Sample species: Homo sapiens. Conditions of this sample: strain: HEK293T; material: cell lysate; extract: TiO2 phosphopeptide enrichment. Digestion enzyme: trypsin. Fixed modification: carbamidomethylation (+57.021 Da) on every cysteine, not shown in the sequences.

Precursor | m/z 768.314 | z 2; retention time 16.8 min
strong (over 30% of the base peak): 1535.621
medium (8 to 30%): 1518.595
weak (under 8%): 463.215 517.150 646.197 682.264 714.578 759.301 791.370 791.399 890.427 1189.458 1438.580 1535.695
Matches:
- CLY(ph)EVGRDDNSK (probable)
Molecular formula: C59H95N18O26PS; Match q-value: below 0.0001; Protein match: ATPase family AAA domain-containing protein 5 (ATAD5, Q96QE3); Position in protein: 433-444; Species: Homo sapiens; Stretches of unproven order: C1-Y3, G6-D8, D9-K12
Peaks accounted for: 463.215 -> y4, 517.150 -> b3, 646.197 -> b4, 759.301 -> prec-18(2+), 791.370 -> y7, 890.427 -> y8, 1535.621 -> prec